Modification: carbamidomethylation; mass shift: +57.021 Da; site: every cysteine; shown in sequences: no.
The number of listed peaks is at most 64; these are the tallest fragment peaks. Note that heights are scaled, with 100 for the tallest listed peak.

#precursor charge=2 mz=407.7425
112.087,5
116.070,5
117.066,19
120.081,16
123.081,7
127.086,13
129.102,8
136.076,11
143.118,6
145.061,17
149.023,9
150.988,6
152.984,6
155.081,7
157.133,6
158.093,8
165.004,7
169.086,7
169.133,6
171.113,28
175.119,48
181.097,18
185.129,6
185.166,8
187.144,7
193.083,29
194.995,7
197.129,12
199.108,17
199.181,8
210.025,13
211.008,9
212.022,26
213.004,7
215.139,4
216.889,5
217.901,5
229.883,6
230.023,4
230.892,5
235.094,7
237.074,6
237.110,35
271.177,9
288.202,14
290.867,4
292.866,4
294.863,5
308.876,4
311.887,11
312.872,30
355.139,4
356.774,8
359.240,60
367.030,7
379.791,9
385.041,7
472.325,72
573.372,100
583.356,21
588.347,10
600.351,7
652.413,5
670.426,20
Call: SGPTLAIR (prob. 0.99)
Chemical formula: C35H63N11O11
Monoisotopic mass: 813.4709 Da
Explained intensity: 55%
Backbone bonds with an ion: 6 of 7
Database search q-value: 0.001
Peaks accounted for: y1 = 175.119, y2 = 288.202, y3 = 359.240, y4 = 472.325, y5 = 573.372, y6 = 670.426, b2 = 145.061, y1-NH3 = 158.093, y2-NH3 = 271.177, y6-H2O = 652.413, a2 = 117.066, int(GP-CO) = 127.086, int(GP) = 155.081, int(LA-CO) = 157.133, int(PT-CO) = 171.113, int(PT-H2O) = 181.097, int(LA) = 185.129, int(TL-CO) = 187.144, int(TL-H2O) = 197.129, int(PT) = 199.108, int(TL) = 215.139, imm R-NH3 = 112.087

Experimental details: The sample analysed here came from Synechococcus elongatus PCC 7942 = FACHB-805. Sample details: strain: PCC 7942; material: cells; genotype: sucrose export strain (CscB-SPS); extract: streptavidin-enriched biotinylated proteins; comparison: ManS-APEX2 bait versus parent strain without fusion. The sample was digested using trypsin. Data acquired on Q Exactive. These are deconvoluted peaks, so an ion of higher charge, the precursor included, can appear at its 1+ m/z.